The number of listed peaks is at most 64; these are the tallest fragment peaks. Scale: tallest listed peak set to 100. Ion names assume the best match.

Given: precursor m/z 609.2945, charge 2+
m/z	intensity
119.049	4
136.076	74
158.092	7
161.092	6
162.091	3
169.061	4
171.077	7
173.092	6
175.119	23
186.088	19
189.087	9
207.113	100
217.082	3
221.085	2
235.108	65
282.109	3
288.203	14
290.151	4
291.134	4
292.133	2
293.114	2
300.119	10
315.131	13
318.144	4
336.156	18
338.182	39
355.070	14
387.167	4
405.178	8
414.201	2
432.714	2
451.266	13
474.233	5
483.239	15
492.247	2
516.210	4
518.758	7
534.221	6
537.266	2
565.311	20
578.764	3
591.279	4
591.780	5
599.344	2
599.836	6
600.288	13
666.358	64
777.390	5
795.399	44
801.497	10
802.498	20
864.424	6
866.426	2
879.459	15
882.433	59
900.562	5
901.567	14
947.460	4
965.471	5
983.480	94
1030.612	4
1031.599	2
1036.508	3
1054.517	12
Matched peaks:
175.119 y1 +R
288.203 y2 +I
451.266 y3 +Y
565.311 y4 +N
666.358 y5 +T
795.399 y6 +E
882.433 y7 +S
983.480 y8 +T
492.247 y8²⁺
1054.517 y9 +A
235.108 b2 +YA
336.156 b3 +T
158.092 y1-NH3
777.390 y6-H2O
864.424 y7-H2O
432.714 y7-H2O²⁺
965.471 y8-H2O
483.239 y8-H2O²⁺
1036.508 y9-H2O
518.758 y9-H2O²⁺
318.144 b3-H2O
405.178 b4-H2O
534.221 b5-H2O
207.113 a2
600.288 prec-H2O²⁺
161.092 internal-TS-CO
171.077 internal-TS-H2O
173.092 internal-AT
189.087 internal-TS
217.082 internal-SE
136.076 immonium Y
Possible identities:
#1 YATSETNYIR	0.99
PTMs: none
Precursor mass error: +1.7 ppm
Explained intensity: 76%
From protein: Beta,beta-carotene 15,15'-dioxygenase (BCO1, Q9HAY6)
Protein positions: 136-145
Residues whose order the peaks leave open: none

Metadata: The sample derives from Homo sapiens. Frag. method: HCD.